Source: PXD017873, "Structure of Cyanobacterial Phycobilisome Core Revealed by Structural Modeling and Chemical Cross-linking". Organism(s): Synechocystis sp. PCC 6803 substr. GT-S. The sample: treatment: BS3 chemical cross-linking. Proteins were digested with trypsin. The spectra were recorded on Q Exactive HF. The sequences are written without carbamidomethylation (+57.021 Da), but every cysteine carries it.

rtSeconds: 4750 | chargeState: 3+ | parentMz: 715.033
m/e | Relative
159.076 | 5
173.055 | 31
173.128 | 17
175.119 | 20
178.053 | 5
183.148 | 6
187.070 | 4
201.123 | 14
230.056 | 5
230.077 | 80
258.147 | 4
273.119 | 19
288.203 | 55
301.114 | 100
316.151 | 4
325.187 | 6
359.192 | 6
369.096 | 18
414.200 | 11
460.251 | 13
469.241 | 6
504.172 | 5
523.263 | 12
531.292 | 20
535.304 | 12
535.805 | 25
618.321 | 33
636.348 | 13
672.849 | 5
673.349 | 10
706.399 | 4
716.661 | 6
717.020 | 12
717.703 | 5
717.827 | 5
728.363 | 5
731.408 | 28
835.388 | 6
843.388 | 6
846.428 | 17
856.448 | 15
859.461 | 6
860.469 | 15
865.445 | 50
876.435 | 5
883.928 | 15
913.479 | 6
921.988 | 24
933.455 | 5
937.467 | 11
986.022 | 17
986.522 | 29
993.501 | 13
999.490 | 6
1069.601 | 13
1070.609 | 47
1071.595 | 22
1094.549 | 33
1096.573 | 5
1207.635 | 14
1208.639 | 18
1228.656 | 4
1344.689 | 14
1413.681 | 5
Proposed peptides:
1. [Carbamyl]-EGAIGTVQHLTFDLSAGDLR, strong, 90%
Elemental formula: C92H147N27O32
Matched intensity: 68%
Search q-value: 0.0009
Organism: Synechocystis sp.
Measured neutral mass: 2142.077 Da
Marked peaks: 175.119 y1 +R; 288.203 y2 +L; 460.251 y4 +GD; 531.292 y5 +A; 618.321 y6 +S; 731.408 y7 +L; 846.428 y8 +D; 993.501 y9 +F; 1094.549 y10 +T; 1207.635 y11 +L; 1344.689 y12 +H; 672.849 y12²⁺; 865.445 y16²⁺; 921.988 y17²⁺ +I; 986.022 y19²⁺ +GA; 173.055 b1 +[Carbamyl]-E; 230.077 b2 +G; 301.114 b3 +A; 414.200 b4 +I; 728.363 y13-NH3²⁺; 856.448 y16-H2O²⁺; 913.479 y17-NH3²⁺; 273.119 a3; 159.076 int(GT); 173.128 int(TV-CO); 201.123 int(TV); 258.147 int(GTV); 316.151 int(DLS); 986.522 y19²⁺ 13C; 1208.639 y11 13C